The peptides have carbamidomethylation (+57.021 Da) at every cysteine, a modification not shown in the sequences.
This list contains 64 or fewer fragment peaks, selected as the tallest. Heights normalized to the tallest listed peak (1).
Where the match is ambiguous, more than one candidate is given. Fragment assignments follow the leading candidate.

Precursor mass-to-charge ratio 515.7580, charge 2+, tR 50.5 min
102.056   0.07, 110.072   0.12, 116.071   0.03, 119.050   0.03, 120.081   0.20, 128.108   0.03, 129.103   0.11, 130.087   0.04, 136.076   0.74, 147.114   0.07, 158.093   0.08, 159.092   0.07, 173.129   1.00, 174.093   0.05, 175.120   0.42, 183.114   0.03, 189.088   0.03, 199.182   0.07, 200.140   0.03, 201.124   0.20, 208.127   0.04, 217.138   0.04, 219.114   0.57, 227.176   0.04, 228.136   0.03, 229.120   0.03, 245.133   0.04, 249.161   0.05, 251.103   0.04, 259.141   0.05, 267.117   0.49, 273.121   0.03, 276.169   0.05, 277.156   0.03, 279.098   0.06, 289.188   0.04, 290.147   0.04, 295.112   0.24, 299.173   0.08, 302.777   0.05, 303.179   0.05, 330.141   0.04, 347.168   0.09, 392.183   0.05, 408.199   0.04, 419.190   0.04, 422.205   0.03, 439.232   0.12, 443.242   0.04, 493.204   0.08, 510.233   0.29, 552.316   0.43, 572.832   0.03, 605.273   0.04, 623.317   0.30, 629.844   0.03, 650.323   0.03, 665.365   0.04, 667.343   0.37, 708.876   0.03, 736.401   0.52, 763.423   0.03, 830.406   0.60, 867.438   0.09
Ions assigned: 175.12: y1 +R, 290.15: y2 +D, 347.17: y3 +G, 510.23: y4 +Y, 623.32: y5 +L, 736.40: y6 +L, 867.44: y7 +M, 295.11: b2 +YM, 408.20: b3 +L, 158.09: y1-NH3, 273.12: y2-NH3, 330.14: y3-NH3, 493.20: y4-NH3, 267.12: a2, 136.08: imm(Y)
Match: YMLLYGDR 0.99
Monoisotopic mass: 1029.4954 Da; Error: +5.9 ppm; Explained intensity: 39%; Backbone bonds with an ion: 7 of 7; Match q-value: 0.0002; Observed mass: 1029.501 Da; Order not shown by the fragments: none
Another precursor seems to contribute: SLYDLYTR, charge 2, m/z 515.77; its peaks: 201.12: b2, 276.17: y2, 439.23: y3, 552.32: y4, 667.34: y5, 830.41: y6

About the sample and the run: Species in the dataset: Mus musculus and Rattus norvegicus. The digest was prepared with trypsin. Precursors were fragmented using HCD.